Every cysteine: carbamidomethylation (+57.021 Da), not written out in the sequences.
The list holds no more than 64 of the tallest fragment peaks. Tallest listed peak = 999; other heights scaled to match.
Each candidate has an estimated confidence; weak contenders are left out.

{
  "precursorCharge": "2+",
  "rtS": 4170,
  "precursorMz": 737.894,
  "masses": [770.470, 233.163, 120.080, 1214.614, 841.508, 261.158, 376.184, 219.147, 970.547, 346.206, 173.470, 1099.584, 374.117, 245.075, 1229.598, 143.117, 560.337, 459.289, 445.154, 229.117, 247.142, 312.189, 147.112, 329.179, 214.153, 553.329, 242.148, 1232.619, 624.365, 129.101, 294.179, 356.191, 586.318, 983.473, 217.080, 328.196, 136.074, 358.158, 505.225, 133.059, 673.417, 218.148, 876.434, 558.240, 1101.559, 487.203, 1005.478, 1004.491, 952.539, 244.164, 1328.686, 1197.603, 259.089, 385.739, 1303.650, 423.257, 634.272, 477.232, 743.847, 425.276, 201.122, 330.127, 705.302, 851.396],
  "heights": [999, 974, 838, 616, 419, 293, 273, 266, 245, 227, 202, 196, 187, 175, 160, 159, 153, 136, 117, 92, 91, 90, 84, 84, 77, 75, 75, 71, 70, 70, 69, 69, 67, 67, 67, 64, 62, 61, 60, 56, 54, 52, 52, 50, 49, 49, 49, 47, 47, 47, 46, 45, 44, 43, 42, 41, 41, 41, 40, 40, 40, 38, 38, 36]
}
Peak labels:
- 120.080: immonium F
- 129.101: y1-H2O
- 147.112: y1
- 201.122: y2-NH3
- 214.153: IQ-CO internal
- 217.080: DE-CO internal
- 218.148: y2
- 229.117: LD internal
- 233.163: a2
- 242.148: IQ internal
- 245.075: DE internal
- 259.089: EE internal
- 261.158: b2
- 294.179: PLT-H2O internal
- 312.189: PLT internal
- 328.196: y3-H2O
- 329.179: y3-NH3
- 330.127: EEA internal
- 346.206: y3
- 358.158: LDE internal
- 374.117: DEE internal
- 376.184: b3
- 385.739: y7++
- 445.154: DEEA internal
- 459.289: y4
- 477.232: a4
- 505.225: b4
- 553.329: PLTIQ internal
- 560.337: y5
- 624.365: PLTIQA internal
- 634.272: b5
- 673.417: y6
- 705.302: b6
- 770.470: y7
- 841.508: y8
- 952.539: y9-H2O
- 970.547: y9
- 1099.584: y10
- 1214.614: y11
Proposed peptide: FLDEEAPLTIQAK - almost certain
Modifications: none; Calculated monoisotopic mass: 1473.7715 Da; Share of listed intensity explained: 79%; Cleavages seen: 11 of 12; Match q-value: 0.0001; Source protein: Dolichyl-diphosphooligosaccharide--protein glycosyltransferase subunit 2 (H4Q32_023586, A0ABQ8M8V6); Position in protein: 470-482; Species: Labeo rohita; Precursor neutral mass: 1473.773 Da; Residues whose order the peaks leave open: F1-L2

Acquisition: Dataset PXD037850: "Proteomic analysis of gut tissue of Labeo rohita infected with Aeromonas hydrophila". The sample analysed here came from Labeo rohita. Sample details: material: intestine tissue; treatment: vehicle (PBS injection); time: 48 hours post infection. The peptides result from digestion with trypsin. Instrument: Orbitrap Fusion, HCD.